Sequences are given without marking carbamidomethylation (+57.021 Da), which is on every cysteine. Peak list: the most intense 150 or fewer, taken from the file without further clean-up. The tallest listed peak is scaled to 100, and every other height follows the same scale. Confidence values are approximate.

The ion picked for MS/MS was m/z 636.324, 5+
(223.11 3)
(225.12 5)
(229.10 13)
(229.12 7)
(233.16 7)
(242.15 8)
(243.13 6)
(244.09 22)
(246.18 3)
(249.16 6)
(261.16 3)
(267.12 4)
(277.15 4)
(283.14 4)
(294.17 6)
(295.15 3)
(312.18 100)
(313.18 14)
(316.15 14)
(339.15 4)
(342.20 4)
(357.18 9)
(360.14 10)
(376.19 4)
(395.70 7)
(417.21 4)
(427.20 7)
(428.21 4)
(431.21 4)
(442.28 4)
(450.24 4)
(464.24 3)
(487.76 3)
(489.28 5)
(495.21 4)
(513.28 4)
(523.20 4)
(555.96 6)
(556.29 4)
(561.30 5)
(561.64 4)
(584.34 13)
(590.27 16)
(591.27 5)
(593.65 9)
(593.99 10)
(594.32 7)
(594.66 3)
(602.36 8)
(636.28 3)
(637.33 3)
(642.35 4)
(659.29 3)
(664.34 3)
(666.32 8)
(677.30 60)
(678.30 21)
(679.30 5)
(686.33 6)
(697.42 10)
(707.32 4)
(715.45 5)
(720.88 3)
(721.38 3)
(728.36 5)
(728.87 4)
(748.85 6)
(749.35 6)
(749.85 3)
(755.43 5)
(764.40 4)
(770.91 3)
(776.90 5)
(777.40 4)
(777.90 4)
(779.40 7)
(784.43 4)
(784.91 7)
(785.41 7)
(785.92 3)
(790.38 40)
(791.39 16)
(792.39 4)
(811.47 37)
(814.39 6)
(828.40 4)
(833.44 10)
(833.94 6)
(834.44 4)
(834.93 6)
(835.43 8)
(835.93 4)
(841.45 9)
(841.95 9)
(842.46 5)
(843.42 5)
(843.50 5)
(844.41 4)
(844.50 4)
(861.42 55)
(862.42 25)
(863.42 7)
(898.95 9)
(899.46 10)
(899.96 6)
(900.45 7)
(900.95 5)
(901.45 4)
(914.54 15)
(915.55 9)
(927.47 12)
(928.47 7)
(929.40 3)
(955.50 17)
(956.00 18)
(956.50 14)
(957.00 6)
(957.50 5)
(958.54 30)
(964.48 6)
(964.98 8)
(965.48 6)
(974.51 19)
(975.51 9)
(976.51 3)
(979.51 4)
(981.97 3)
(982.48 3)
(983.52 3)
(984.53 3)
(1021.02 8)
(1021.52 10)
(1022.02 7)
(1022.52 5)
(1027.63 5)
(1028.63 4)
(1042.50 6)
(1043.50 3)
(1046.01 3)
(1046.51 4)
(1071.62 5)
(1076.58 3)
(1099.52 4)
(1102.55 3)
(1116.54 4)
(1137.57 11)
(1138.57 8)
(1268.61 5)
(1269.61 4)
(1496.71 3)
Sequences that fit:
#1 IQDRPM(+15.99)AVN(+0.98)GKVEILPMMYLALSYDHR (prob. 99%)
Molecular formula: C140H225N37O41S3 | Theoretical neutral mass: 3176.5821 Da | Share of listed intensity explained: 64% | Bonds covered: 20 of 26 | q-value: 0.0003
Peak identities:
b2-NH3 225.12
int PM 229.10
int VE 229.12
b2 242.15
int EI 243.13
int QD 244.09
int YL-CO 249.16
int YL 277.15
y2-H2O 294.17
y2-NH3 295.15
y2 312.18
y2 isotope 313.18
y5^2+ 339.15
int VEI 342.20
b3 357.18
int PMM 360.14
y6^2+ 395.70
y3 427.20
y7^2+ 431.21
b8^2+ 464.24
y8^2+ 487.76
b4 513.28
int PMMY 523.20
b15^3+ 561.30
b15^3+ isotope 561.64
y4 590.27
y4 isotope 591.27
b16^3+ 593.65
b16^3+ isotope 593.99
b16^3+ 2nd isotope 594.32
b16^3+ 3rd isotope 594.66
int PMMYL 636.28
y5-H2O 659.29
y5 677.30
y5 isotope 678.30
y5 2nd isotope 679.30
int PMMYLA 707.32
b13^2+ 728.36
b13^2+ isotope 728.87
y12^2+ 748.85
y12^2+ isotope 749.35
y12^2+ 2nd isotope 749.85
b7-CH4SO 764.40
b14^2+ 784.91
b14^2+ isotope 785.41
b14^2+ 2nd isotope 785.92
y6 790.38
y6 isotope 791.39
y6 2nd isotope 792.39
b7 828.40
b15^2+ 841.45
b15^2+ isotope 841.95
y7-H2O 843.42
y7 861.42
y7 isotope 862.42
b8 927.47
b8 isotope 928.47
b17^2+ 955.50
b17^2+ isotope 956.00
b17^2+ 2nd isotope 956.50
b17^2+ 3rd isotope 957.00
y8 974.51
y8 isotope 975.51
y8 2nd isotope 976.51
b18^2+ 1021.02
b18^2+ isotope 1021.52
b18^2+ 2nd isotope 1022.02
b18^2+ 3rd isotope 1022.52
b9 1042.50
b9 isotope 1043.50
b10 1099.52
b19^2+ 1102.55
y9 1137.57
y9 isotope 1138.57
y10 1268.61
y10 isotope 1269.61
y12 1496.71

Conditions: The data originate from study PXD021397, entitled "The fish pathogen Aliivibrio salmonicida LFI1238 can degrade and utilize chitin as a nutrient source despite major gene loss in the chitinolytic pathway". Derived from Aliivibrio salmonicida LFI1238. Sample details: strain: LFI1238; medium: minimal medium with 1% beta-chitin as sole carbon source; time: mid-exponential phase. The protease here was trypsin. Run on Q Exactive, fragmented with HCD.